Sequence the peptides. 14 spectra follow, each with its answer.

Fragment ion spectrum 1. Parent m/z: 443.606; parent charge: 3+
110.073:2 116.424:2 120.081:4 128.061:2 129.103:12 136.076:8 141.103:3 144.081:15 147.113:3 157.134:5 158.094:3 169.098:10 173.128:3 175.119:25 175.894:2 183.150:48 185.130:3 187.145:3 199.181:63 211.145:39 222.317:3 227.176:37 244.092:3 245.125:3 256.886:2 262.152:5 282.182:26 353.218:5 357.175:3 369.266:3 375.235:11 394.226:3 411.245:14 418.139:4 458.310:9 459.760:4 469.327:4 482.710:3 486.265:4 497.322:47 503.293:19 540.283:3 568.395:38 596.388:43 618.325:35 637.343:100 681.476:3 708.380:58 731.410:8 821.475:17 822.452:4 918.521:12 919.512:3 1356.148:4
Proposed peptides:
  LLLAPLAPEHVR	0.99
Mods: none
Monoisotopic mass: 1327.7976 Da
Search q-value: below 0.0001
Protein match: Fumarylacetoacetase-like C-terminal domain-containing protein (BJF96_g4680, A0A2J8D4A6)
Taxon: Verticillium dahliae
Residues the ladder does not order: L3-A4, H10-V11
Annotation:
- 175.12: y1+
- 411.25: y3+
- 540.28: y4+
- 637.34: y5+
- 708.38: y6+
- 821.48: y7+
- 918.52: y8+
- 459.76: y8++
- 227.18: b2+
- 158.09: y1-NH3+
- 394.23: y3-NH3+
- 486.27: y9-H2O++
- 199.18: a2+
- 141.10: int. AP-CO
- 157.13: int. LA-CO
- 169.10: int. AP
- 183.15: int. PL-CO
- 185.13: int. LA
- 211.15: int. PL
- 282.18: int. LAP
- 353.22: int. APLA
- 110.07: imm. H

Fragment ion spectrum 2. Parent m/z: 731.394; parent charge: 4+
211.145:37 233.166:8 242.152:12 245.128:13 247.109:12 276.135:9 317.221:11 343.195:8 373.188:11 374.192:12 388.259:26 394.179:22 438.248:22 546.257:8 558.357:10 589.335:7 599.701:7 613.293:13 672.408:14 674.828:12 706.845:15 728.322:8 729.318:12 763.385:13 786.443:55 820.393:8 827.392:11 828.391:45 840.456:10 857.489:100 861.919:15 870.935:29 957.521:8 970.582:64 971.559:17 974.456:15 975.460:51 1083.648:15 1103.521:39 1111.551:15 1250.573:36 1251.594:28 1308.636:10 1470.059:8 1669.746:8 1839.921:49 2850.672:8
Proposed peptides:
  VKDFVAENDGHTVITNVLIANNGIAAVK	0.90
Mods: none
Monoisotopic mass: 2921.5611 Da
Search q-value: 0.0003
Residues the ladder does not order: V1-D3, F4-V5, A6-V13, T15-N16, G23-I24, A26-K28
Annotation:
- 317.22: y3+
- 388.26: y4+
- 558.36: y6+
- 672.41: y7+
- 786.44: y8+
- 857.49: y9+
- 970.58: y10+
- 1083.65: y11+
- 343.20: b3+
- 589.34: b5+
- 706.85: b13++
- 763.39: b14++
- 870.94: b16++
- 1839.92: b17+
- 840.46: y9-NH3+
- 211.15: b2-NH3+
- 861.92: b16-H2O++
- 242.15: int. GIA

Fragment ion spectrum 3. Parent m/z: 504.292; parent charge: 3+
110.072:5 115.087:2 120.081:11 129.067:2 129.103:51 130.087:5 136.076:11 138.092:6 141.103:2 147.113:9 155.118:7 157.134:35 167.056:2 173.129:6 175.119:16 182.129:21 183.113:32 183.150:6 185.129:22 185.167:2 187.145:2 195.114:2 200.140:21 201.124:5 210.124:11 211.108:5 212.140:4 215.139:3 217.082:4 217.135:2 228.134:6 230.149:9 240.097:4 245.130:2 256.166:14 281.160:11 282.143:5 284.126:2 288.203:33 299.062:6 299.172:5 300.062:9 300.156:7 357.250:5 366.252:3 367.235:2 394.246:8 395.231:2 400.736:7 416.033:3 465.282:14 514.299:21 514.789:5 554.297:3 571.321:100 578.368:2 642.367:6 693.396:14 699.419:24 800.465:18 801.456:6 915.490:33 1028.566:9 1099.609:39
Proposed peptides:
  QVAIALDTKGPEIR	0.99
Mods: none
Monoisotopic mass: 1509.8515 Da
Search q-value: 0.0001
Protein match: Pyruvate kinase (BJF96_g1219, A0A2J8CF38)
Taxon: Verticillium dahliae
Residues the ladder does not order: Q1-V2, P11-E12
Annotation:
- 175.12: y1+
- 288.20: y2+
- 514.30: y4+
- 571.32: y5+
- 699.42: y6+
- 800.47: y7+
- 400.74: y7++
- 915.49: y8+
- 1028.57: y9+
- 514.79: y9++
- 1099.61: y10+
- 642.37: y12++
- 228.13: b2+
- 299.17: b3+
- 554.30: y5-NH3+
- 210.12: b2-H2O+
- 211.11: b2-NH3+
- 281.16: b3-H2O+
- 282.14: b3-NH3+
- 394.25: b4-H2O+
- 395.23: b4-NH3+
- 465.28: b5-H2O+
- 578.37: b6-H2O+
- 693.40: b7-H2O+
- 200.14: a2+
- 157.13: int. AI-CO
- 185.13: int. AI
- 212.14: int. TK-H2O
- 217.08: int. DT
- 230.15: int. TK
- 256.17: int. AIA
- 284.13: int. GPE
- 300.16: int. ALD

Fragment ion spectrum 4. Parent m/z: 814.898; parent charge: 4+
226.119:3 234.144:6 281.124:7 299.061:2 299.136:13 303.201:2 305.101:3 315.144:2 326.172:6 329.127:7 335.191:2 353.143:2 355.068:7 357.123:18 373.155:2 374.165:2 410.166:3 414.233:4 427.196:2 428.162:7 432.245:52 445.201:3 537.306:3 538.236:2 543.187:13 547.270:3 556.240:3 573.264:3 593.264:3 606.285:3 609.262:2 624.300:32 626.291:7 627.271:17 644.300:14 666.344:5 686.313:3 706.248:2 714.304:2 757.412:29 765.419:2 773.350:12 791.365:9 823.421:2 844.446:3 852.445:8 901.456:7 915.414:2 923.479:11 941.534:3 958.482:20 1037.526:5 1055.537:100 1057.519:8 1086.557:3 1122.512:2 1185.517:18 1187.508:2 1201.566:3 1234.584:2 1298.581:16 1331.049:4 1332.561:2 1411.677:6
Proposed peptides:
  QATSGQAFPQM[Oxidation]VFDHWQILPGGSPLDPTSK	0.90
Mods: oxidation on M11
Monoisotopic mass: 3255.5659 Da
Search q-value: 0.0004
Protein match: Elongation factor 2 (BJF96_g2398, A0A2J8CTE7)
Taxon: Verticillium dahliae
Residues the ladder does not order: Q1-G5, P9-L19, P24-L25, S29-K30
Annotation:
- 234.14: y2+
- 335.19: y3+
- 432.25: y4+
- 547.27: y5+
- 757.41: y7+
- 844.45: y8+
- 901.46: y9+
- 958.48: y10+
- 1055.54: y11+
- 445.20: b5+
- 573.26: b6+
- 644.30: b7+
- 791.37: b8+
- 414.23: y4-H2O+
- 1037.53: y11-H2O+
- 427.20: b5-H2O+
- 556.24: b6-NH3+
- 626.29: b7-H2O+
- 627.27: b7-NH3+
- 773.35: b8-H2O+
- 915.41: b16-H2O++
- 226.12: int. PQ
- 299.14: int. PGGS
- 315.14: int. WQ
- 326.17: int. PLD
- 373.16: int. PQM[Oxidation]
- 374.17: int. TSGQ

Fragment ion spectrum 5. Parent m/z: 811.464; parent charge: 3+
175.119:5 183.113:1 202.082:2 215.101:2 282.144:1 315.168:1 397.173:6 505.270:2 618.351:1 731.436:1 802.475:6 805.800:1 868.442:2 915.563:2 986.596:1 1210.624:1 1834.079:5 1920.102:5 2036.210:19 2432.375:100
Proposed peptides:
  [Gln->pyro-Glu]-QAVDVSPLRRVNQAIALLTTGAR	0.90
Mods: cyclisation to pyroglutamate on the N-terminus
Monoisotopic mass: 2431.3659 Da
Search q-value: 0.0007
Protein match: Small ribosomal subunit protein uS7 domain-containing protein (BJF96_g4086, A0A2J8ECA0)
Taxon: Verticillium dahliae
Residues the ladder does not order: Q1-V3, V5-Q13, T19-A22
Annotation:
- 175.12: y1+
- 505.27: y5+
- 618.35: y6+
- 731.44: y7+
- 802.48: y8+
- 915.56: y9+
- 986.60: y10+
- 2036.21: y19+
- 282.14: b3+
- 397.17: b4+
- 1920.10: y18-NH3+
- 805.80: precursor-NH3+++
- 2432.38: precursor+

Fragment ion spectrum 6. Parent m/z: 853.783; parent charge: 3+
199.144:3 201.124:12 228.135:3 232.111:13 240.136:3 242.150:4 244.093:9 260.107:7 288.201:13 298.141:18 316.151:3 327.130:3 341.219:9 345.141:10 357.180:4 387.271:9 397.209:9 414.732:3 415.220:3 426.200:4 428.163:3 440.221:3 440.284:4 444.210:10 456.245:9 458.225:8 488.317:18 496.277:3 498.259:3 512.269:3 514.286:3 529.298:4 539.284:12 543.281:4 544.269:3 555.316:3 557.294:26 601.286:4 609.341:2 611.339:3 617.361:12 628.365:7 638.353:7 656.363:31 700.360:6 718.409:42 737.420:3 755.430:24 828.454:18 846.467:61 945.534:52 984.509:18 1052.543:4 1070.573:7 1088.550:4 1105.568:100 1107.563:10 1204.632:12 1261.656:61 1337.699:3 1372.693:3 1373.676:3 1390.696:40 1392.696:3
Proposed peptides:
  VTDGALVVVDTVEGVC[Carbamidomethyl]VQTETVLR	0.99
Mods: carbamidomethylation on C16
Monoisotopic mass: 2558.3262 Da
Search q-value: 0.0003
Protein match: Elongation factor 2 (BJF96_g2398, A0A2J8CTE7)
Taxon: Verticillium dahliae
Residues the ladder does not order: V1-T2, G4-A5, V9-T11, L23-R24
Annotation:
- 288.20: y2+
- 387.27: y3+
- 488.32: y4+
- 617.36: y5+
- 718.41: y6+
- 846.47: y7+
- 945.53: y8+
- 1105.57: y9+
- 1204.63: y10+
- 1261.66: y11+
- 1390.70: y12+
- 201.12: b2+
- 316.15: b3+
- 444.21: b5+
- 557.29: b6+
- 656.36: b7+
- 755.43: b8+
- 1070.57: b11+
- 828.45: y7-H2O+
- 414.73: y7-H2O++
- 415.22: y7-NH3++
- 1088.55: y9-NH3+
- 1372.69: y12-H2O+
- 1373.68: y12-NH3+
- 298.14: b3-H2O+
- 426.20: b5-H2O+
- 539.28: b6-H2O+
- 638.35: b7-H2O+
- 737.42: b8-H2O+
- 1337.70: b14-H2O+
- 529.30: a6+
- 628.37: a7+
- 199.14: int. VV
- 228.14: int. VQ
- 232.11: int. VC[Carbamidomethyl]-CO
- 242.15: int. GAL
- 244.09: int. DGA
- 260.11: int. VC[Carbamidomethyl]
- 341.22: int. GALV
- 345.14: int. TDGA
- 357.18: int. DGAL
- 458.23: int. VQTE

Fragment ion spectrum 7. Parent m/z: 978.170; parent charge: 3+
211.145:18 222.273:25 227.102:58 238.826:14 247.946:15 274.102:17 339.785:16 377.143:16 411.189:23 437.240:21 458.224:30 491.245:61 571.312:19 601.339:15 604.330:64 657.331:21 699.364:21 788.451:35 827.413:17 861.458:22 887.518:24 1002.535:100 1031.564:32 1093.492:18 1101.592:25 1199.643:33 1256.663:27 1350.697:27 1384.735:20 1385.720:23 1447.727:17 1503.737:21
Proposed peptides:
  LASDAIQAGIFNDLGSGSNVDVAIITQDK	0.90
Mods: none
Monoisotopic mass: 2931.4825 Da
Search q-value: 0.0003
Protein match: proteasome endopeptidase complex (BJF96_g2129, A0A2J8F3T2)
Taxon: Verticillium dahliae
Residues the ladder does not order: L1-A5, A8-G9, I10-V20, A23-I24, T26-K29
Annotation:
- 491.25: y4+
- 604.33: y5+
- 788.45: y7+
- 887.52: y8+
- 1002.54: y9+
- 458.22: b5+
- 571.31: b6+
- 699.36: b7+
- 827.41: b9+
- 274.10: int. ASD
- 377.14: int. FND

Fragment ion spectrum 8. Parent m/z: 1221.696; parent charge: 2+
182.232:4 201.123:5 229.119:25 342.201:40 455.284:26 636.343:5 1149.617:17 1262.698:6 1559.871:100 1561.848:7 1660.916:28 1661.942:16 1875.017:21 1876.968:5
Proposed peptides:
  DLLLLDVTPLSLGIETLGGVFTR	0.90
Mods: none
Monoisotopic mass: 2441.3781 Da
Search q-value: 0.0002
Protein match: Iron-sulfur cluster biogenesis chaperone, mitochondrial (BJF96_g2420, A0A2J8CSB9)
Taxon: Verticillium dahliae
Residues the ladder does not order: D1-L2, D6-V7, P9-S11, G13-L17, G18-R23
Annotation:
- 636.34: y6+
- 1149.62: y11+
- 1262.70: y12+
- 1559.87: y15+
- 1660.92: y16+
- 1875.02: y18+
- 229.12: b2+
- 342.20: b3+
- 455.28: b4+
- 201.12: a2+

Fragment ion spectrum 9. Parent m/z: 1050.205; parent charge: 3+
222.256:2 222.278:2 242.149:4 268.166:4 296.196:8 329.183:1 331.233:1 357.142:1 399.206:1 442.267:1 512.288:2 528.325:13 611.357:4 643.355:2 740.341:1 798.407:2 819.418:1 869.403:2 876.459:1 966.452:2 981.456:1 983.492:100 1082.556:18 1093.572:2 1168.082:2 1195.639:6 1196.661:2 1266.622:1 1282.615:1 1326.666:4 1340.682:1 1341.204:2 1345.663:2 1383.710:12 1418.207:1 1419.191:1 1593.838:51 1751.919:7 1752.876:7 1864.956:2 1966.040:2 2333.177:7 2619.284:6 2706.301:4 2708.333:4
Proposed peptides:
  VTIQSGTEFGYTLGTPLGMLVPNEDQRPK	0.99
Mods: none
Monoisotopic mass: 3147.5911 Da
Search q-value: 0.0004
Protein match: Chorismate synthase (BJF96_g3934, A0A2J8CJ60)
Taxon: Verticillium dahliae
Residues the ladder does not order: V1-I3, S5-E8, G10-Y11, T12-L13, G14-T15, P16-L17, P22-E24, Q26-K29
Annotation:
- 528.33: y4+
- 643.36: y5+
- 983.49: y8+
- 1082.56: y9+
- 1195.64: y10+
- 1326.67: y11+
- 1383.71: y12+
- 1593.84: y14+
- 1751.92: y16+
- 876.46: y16++
- 1966.04: y18+
- 1093.57: y20++
- 2333.18: y21+
- 1418.21: y26++
- 442.27: b4+
- 869.40: y7-NH3+
- 966.45: y8-NH3+
- 1345.66: y25-NH3++
- 296.20: b3-H2O+
- 798.41: b8-H2O+
- 1266.62: b12-H2O+
- 242.15: int. IQ
- 268.17: int. PLG
- 329.18: int. IQS
- 399.21: int. PLGM
- 512.29: int. PLGML
- 611.36: int. PLGMLV

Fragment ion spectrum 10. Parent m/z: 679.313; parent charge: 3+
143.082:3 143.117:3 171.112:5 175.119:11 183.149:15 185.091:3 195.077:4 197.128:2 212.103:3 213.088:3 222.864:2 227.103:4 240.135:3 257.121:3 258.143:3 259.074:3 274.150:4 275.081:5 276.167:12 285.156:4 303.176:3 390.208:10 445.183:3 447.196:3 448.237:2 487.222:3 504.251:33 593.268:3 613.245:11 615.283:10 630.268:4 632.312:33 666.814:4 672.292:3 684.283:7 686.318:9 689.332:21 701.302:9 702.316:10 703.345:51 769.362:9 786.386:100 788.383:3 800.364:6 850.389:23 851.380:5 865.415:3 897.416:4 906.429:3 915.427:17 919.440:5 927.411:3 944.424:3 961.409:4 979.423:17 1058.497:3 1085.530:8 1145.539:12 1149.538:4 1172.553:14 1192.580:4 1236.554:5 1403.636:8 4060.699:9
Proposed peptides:
  AANC[Carbamidomethyl]GGVAVSGLEM[Oxidation]AQNSQR	0.99
Mods: carbamidomethylation on C4 and oxidation on M14
Monoisotopic mass: 2034.9211 Da
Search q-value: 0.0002
Protein match: Glutamate dehydrogenase (BJF96_g5908, A0A2J8CWT2)
Taxon: Verticillium dahliae
Residues the ladder does not order: C4-V7
Annotation:
- 175.12: y1+
- 303.18: y2+
- 390.21: y3+
- 504.25: y4+
- 632.31: y5+
- 703.35: y6+
- 850.39: y7+
- 979.42: y8+
- 1149.54: y10+
- 1236.55: y11+
- 143.08: b2+
- 257.12: b3+
- 630.27: b7+
- 701.30: b8+
- 800.36: b9+
- 944.42: b11+
- 487.22: y4-NH3+
- 615.28: y5-NH3+
- 686.32: y6-NH3+
- 786.39: y7-CH4SO+
- 915.43: y8-CH4SO+
- 961.41: y8-H2O+
- 1085.53: y10-CH4SO+
- 613.25: b7-NH3+
- 684.28: b8-NH3+
- 927.41: b11-NH3+
- 143.12: int. VA-CO
- 171.11: int. VA
- 240.14: int. AVS-H2O
- 258.14: int. AVS
- 275.08: int. NC[Carbamidomethyl]
- 285.16: int. GGVA

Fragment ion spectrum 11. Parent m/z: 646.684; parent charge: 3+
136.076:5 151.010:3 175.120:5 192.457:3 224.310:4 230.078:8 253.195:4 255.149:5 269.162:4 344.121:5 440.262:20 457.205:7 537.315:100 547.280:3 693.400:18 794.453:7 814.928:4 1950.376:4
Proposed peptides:
  DNNLLGKFELTGVPPAPR	0.90
Mods: none
Monoisotopic mass: 1937.0371 Da
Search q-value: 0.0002
Protein match: Hsp70-like protein (BJF96_g302, A0A2J8E5I6)
Taxon: Verticillium dahliae
Residues the ladder does not order: D1-N2, L5-L10, G12-V13, P15-P17
Annotation:
- 175.12: y1+
- 440.26: y4+
- 537.32: y5+
- 269.16: y5++
- 693.40: y7+
- 794.45: y8+
- 230.08: b2+
- 344.12: b3+
- 457.21: b4+
- 255.15: y2-NH3+

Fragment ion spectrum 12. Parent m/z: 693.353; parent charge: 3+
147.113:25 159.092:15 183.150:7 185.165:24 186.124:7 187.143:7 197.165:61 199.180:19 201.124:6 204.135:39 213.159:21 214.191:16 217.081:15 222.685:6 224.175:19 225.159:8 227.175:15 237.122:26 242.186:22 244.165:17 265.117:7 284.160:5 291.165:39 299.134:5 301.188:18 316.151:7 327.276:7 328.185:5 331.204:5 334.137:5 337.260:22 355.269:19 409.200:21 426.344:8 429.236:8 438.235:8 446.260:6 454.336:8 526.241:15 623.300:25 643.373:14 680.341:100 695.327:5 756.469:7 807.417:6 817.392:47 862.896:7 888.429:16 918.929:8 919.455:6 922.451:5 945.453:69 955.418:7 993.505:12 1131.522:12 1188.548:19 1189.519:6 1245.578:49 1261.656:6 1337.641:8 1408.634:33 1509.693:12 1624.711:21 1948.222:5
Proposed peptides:
  KIIVDTYGGWGAHGGGAFSGK	0.99
Mods: none
Monoisotopic mass: 2077.0381 Da
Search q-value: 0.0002
Residues the ladder does not order: K1-I2, G14-A17
Annotation:
- 147.11: y1+
- 204.14: y2+
- 291.17: y3+
- 438.24: y4+
- 680.34: y8+
- 817.39: y9+
- 409.20: y9++
- 888.43: y10+
- 945.45: y11+
- 1131.52: y12+
- 1188.55: y13+
- 1245.58: y14+
- 623.30: y14++
- 1408.63: y15+
- 1509.69: y16+
- 1624.71: y17+
- 918.93: y19++
- 242.19: b2+
- 355.27: b3+
- 454.34: b4+
- 1261.66: b12+
- 186.12: y2-H2O+
- 224.18: b2-H2O+
- 225.16: b2-NH3+
- 337.26: b3-H2O+
- 214.19: a2+
- 327.28: a3+
- 426.34: a4+
- 185.17: int. IV-CO
- 199.18: int. II-CO
- 213.16: int. IV
- 217.08: int. DT
- 227.18: int. II
- 237.12: int. TY-CO
- 265.12: int. TY
- 316.15: int. VDT
- 328.19: int. IVD
- 429.24: int. IVDT
- 159.09: imm. W

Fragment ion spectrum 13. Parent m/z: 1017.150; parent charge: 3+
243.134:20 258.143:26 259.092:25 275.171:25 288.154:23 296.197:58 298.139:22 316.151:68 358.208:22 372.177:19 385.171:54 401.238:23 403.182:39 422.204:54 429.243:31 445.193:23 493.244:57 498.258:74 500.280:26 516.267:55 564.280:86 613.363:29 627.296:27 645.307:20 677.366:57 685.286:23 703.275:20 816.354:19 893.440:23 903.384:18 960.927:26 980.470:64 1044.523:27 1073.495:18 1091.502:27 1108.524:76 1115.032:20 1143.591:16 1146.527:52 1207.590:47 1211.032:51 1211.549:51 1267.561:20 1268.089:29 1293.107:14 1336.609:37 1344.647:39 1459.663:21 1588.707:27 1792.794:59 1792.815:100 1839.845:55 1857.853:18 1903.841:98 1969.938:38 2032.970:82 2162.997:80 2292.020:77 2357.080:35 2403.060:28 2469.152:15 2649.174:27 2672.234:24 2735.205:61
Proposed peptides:
  ISLSDLEEEIQGFEDHVQSTDIAAM[Oxidation]QK	0.99
Mods: oxidation on M25
Monoisotopic mass: 3048.4234 Da
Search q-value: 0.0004
Protein match: Elongation factor 1-beta (BJF96_g4821, A0A2J8CWZ0)
Taxon: Verticillium dahliae
Residues the ladder does not order: I1-S4, E9-I10, G12-F13, T20-D21, Q26-K27
Annotation:
- 275.17: y2+
- 422.20: y3+
- 493.24: y4+
- 564.28: y5+
- 677.37: y6+
- 893.44: y8+
- 980.47: y9+
- 1108.52: y10+
- 1207.59: y11+
- 1344.65: y12+
- 1459.66: y13+
- 1588.71: y14+
- 1792.82: y16+
- 960.93: y17++
- 2163.00: y19+
- 2292.02: y20+
- 1146.53: y20++
- 1211.03: y21++
- 2649.17: y23+
- 401.24: b4+
- 516.27: b5+
- 258.14: y2-NH3+
- 358.21: y3-CH4SO+
- 429.24: y4-CH4SO+
- 500.28: y5-CH4SO+
- 613.36: y6-CH4SO+
- 1044.52: y10-CH4SO+
- 1091.50: y10-NH3+
- 1143.59: y11-CH4SO+
- 1903.84: y17-NH3+
- 1073.50: y19-NH3++
- 2357.08: y21-CH4SO+
- 2403.06: y21-H2O+
- 2672.23: y24-CH4SO+
- 296.20: b3-H2O+
- 498.26: b5-H2O+
- 2469.15: b22-NH3+
- 243.13: int. LE
- 259.09: int. EE
- 288.15: int. SLS
- 298.14: int. LSD-H2O
- 316.15: int. LSD
- 372.18: int. LEE
- 403.18: int. SLSD
- 445.19: int. SDLE

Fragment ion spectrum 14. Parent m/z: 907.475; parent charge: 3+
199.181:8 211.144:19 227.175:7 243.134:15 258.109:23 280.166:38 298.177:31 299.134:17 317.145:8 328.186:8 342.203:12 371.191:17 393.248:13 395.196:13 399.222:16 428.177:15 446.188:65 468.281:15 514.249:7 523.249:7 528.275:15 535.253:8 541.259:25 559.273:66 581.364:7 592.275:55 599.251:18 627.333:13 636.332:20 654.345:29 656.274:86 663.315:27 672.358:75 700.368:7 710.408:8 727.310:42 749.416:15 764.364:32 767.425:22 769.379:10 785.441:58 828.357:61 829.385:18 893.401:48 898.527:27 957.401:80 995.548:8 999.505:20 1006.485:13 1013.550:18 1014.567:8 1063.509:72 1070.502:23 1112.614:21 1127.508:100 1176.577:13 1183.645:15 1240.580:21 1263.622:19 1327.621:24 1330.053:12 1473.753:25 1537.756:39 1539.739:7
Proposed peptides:
  STQEILLLDVAPLSLGIETAGGM[Oxidation]M[Oxidation]TK	0.99
Mods: oxidation on M23 and oxidation on M24
Monoisotopic mass: 2719.4024 Da
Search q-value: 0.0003
Protein match: Hsp70-like protein (BJF96_g302, A0A2J8E5I6)
Taxon: Verticillium dahliae
Residues the ladder does not order: S1-Q3, P12-L13, G16-I17, G22-M23, M24-K26
Annotation:
- 395.20: y3+
- 599.25: y5+
- 656.27: y6+
- 727.31: y7+
- 828.36: y8+
- 957.40: y9+
- 1127.51: y11+
- 1240.58: y12+
- 1327.62: y13+
- 1537.76: y15+
- 769.38: y15++
- 317.15: b3+
- 446.19: b4+
- 559.27: b5+
- 672.36: b6+
- 785.44: b7+
- 898.53: b8+
- 1013.55: b9+
- 1112.61: b10+
- 1183.65: b11+
- 535.25: y5-CH4SO+
- 592.28: y6-CH4SO+
- 663.32: y7-CH4SO+
- 764.36: y8-CH4SO+
- 893.40: y9-CH4SO+
- 1006.49: y10-CH4SO+
- 1063.51: y11-CH4SO+
- 1263.62: y13-CH4SO+
- 1473.75: y15-CH4SO+
- 299.13: b3-H2O+
- 428.18: b4-H2O+
- 541.26: b5-H2O+
- 654.35: b6-H2O+
- 767.43: b7-H2O+
- 995.55: b9-H2O+
- 199.18: int. IL-CO
- 211.14: int. PL
- 227.18: int. IL
- 243.13: int. EI
- 258.11: int. QE
- 280.17: int. PLS-H2O
- 298.18: int. PLS
- 328.19: int. LDV
- 342.20: int. LLD
- 371.19: int. QEI
- 399.22: int. LDVA
- 468.28: int. PLSLG
- 581.36: int. PLSLGI

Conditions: Organism of origin: Verticillium dahliae JR2. Mycelium grown 72 h in potato dextrose medium; lysate GFP-Trap pull-down, glycine elution, chloroform-methanol precipitation, RapiGest, trypsin digestion, StageTip cleanup; nanoLC on PepMap C18 50 cm column, Q Exactive HF, HCD, label-free quantification. Peptides were generated by digestion with trypsin. Measurements were performed with Q Exactive HF as the instrument. These are deconvoluted peaks, so an ion of higher charge, the precursor included, can appear at its 1+ m/z.